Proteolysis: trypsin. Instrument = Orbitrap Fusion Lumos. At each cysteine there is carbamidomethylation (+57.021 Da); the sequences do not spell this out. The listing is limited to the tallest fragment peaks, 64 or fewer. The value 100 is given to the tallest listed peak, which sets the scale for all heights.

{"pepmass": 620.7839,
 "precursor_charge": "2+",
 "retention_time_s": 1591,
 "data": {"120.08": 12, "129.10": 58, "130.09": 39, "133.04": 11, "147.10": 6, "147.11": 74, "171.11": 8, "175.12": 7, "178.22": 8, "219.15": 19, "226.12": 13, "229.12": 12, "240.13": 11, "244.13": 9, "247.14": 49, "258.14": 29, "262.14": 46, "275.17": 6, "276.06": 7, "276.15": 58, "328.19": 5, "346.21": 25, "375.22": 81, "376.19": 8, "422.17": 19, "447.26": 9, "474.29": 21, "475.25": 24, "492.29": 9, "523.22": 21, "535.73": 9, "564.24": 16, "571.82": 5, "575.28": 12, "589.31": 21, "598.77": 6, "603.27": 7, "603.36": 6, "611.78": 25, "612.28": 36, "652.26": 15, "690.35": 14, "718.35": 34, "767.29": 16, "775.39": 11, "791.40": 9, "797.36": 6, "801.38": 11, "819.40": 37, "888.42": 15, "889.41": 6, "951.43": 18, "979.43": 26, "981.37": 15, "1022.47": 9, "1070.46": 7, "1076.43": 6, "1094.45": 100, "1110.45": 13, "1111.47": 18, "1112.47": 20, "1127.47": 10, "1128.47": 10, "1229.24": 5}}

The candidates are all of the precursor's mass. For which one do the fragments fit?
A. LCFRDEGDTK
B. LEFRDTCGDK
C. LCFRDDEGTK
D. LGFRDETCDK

Final answer: D, LGFRDETCDK.

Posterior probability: 0.99
Labelled peaks:
imm F 120.08
y1-18 129.10
y1-17 130.09
imm C(cam) 133.04
y1 147.11
b2 171.11
y2-18 244.13
y2 262.14
internal-CD 276.06
y3 422.17
b4 474.29
y4 523.22
y8(2+) 535.73
y9(2+) 564.24
b5 589.31
prec-18(2+) 611.78
prec-17(2+) 612.28
y5 652.26
b6 718.35
y6 767.29
a7 791.40
b7-18 801.38
b7 819.40
a8 951.43
b8 979.43
y8 1070.46
b9 1094.45
y9-17 1110.45
y9 1127.47
y9 iso1 1128.47